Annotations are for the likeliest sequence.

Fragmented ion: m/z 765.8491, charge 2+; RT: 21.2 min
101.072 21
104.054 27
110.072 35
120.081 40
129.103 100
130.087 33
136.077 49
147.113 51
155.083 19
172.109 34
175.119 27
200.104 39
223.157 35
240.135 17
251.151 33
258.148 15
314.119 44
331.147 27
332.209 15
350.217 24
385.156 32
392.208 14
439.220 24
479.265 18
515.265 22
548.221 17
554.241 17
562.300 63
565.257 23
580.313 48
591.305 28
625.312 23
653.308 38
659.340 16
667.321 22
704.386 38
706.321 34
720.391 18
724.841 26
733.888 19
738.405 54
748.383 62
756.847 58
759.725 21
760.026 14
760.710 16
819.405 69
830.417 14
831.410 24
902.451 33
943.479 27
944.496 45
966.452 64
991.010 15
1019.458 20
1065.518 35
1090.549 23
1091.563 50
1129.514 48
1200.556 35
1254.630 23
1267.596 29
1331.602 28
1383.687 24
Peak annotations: 147.113: y1; 591.305: y5; 706.321: y6; 819.405: y7; 966.452: y8; 1129.514: y9; 565.257: y9^2+; 1200.556: y10; 1331.602: y11; 200.104: b2; 331.147: b3; 129.103: y1-H2O; 130.087: y1-NH3; 902.451: y8-CH4SO; 1065.518: y9-CH4SO; 1267.596: y11-CH4SO; 314.119: b3-NH3; 385.156: b4-NH3; 548.221: b5-NH3; 101.072: a1; 172.109: a2; 756.847: p-H2O^2+; 104.054: immonium M; 136.077: immonium Y
Match: QAMAYM[Oxidation]LDEDTVK - 99%
PTMs: oxidation on M6; Precursor mass error: +6.2 ppm; Intensity explained: 47%

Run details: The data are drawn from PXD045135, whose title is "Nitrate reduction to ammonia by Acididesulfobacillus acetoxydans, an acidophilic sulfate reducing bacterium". The sample material stems from Acididesulfobacillus acetoxydans. Recorded for this sample: strain: DSM 29876; material: cells; medium: anoxic basal medium with glycerol and yeast extract; time: mid-exponential phase; treatment: sulfate as electron acceptor (20 mM sulfate). Protein cleavage by trypsin. Tandem mass spectra were obtained on Orbitrap Exploris 480 by means of HCD fragmentation.